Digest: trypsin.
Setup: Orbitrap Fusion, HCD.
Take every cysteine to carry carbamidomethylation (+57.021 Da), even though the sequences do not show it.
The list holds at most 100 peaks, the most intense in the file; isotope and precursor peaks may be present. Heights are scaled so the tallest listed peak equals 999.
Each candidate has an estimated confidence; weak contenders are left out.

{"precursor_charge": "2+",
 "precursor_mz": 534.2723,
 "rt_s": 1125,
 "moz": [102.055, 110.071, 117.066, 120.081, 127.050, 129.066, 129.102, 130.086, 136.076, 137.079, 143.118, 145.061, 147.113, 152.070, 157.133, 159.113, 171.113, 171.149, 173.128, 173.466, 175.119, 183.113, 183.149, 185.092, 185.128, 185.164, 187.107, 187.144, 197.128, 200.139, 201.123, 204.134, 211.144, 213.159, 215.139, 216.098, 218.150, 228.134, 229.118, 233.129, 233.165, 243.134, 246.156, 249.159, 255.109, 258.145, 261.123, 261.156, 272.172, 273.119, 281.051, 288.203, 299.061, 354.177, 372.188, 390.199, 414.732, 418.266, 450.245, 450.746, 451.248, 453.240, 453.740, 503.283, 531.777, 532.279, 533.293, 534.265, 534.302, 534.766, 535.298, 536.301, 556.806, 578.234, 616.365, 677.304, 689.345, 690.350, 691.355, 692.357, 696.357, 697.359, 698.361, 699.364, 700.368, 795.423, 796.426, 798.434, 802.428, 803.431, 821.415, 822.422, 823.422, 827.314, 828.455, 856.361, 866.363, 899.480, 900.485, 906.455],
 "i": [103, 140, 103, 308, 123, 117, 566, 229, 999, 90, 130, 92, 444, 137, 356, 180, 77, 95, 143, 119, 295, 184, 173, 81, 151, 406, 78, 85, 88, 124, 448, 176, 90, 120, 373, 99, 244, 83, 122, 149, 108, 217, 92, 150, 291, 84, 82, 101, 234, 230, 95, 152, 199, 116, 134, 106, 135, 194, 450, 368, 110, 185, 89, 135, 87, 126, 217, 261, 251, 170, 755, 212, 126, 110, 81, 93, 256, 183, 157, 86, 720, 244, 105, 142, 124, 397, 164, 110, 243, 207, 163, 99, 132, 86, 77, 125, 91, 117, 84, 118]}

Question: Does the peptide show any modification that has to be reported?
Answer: Modifications to report: none.

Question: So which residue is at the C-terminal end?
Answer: It is lysine (K).

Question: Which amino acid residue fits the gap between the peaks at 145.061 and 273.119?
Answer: Gap of 128.058 observed, consistent with residue mass 128.059 for glutamine (Q).

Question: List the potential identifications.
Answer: GSQVYDSLAK
Assignment confidence: very strong, 99%

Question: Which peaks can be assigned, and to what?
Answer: 147.113 (y1); 218.150 (y2); 418.266 (y4); 696.357 (y6); 795.423 (y7); 145.061 (b2); 273.119 (b3); 372.188 (b4); 129.102 (y1-H2O); 130.086 (y1-NH3); 200.139 (y2-H2O); 201.123 (y2-NH3); 258.145 (y5-H2O 2+); 906.455 (y8-NH3); 453.240 (y8-H2O 2+); 127.050 (b2-H2O); 255.109 (b3-H2O); 354.177 (b4-H2O); 117.066 (a2); 136.076 (immonium Y); 137.079 (immonium Y isotope); 453.740 (y8-H2O 2+ isotope); 697.359 (y6 isotope); 698.361 (y6 2nd isotope); 796.426 (y7 isotope)